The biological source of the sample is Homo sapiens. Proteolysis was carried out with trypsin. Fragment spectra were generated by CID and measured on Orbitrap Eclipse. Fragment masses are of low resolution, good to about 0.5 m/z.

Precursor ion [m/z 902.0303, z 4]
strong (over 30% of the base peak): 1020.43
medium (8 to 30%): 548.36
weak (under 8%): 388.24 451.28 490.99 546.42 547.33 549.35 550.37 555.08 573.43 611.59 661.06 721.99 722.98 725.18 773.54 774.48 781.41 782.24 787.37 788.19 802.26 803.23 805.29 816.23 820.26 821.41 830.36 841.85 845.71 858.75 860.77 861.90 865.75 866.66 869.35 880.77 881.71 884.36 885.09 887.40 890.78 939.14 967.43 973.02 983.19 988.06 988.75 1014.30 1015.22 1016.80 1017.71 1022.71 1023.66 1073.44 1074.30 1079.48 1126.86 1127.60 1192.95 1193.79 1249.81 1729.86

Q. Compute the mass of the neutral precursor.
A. The calculation (m/z − 1.00728) × 4 returns 3604.092 Da.

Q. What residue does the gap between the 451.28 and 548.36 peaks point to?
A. Here the gap is 97.08, a match for proline (P) with its residue mass of 97.05.

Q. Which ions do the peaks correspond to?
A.
451.28	y1
490.99	y3++
548.36	y2
549.35	y2 iso1
555.08	y4++
611.59	y5++
661.06	y6++
781.41	y8++
816.23	b13++
865.75	b14++
1016.80	y13++
1022.71	b17++
1073.44	y14++
1079.48	b18++
1192.95	b20++

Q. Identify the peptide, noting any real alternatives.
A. (tmtpro)-ISEPEADVESVLGVSNLLQVLQK(tmtpro)PK(tmtpro) (confidence 0.99)

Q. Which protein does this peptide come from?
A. E3 ubiquitin-protein ligase listerin (LTN1, O94822), residues 502 to 526.

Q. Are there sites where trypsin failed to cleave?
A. There are none.

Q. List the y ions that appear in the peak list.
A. y1, y2, y3, y4, y5, y6, y8, y13 and y14.

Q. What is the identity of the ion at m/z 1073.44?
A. m/z 1073.44 = y14++; the last 14 residues (LGVSNLLQVLQKPK), charge 2+.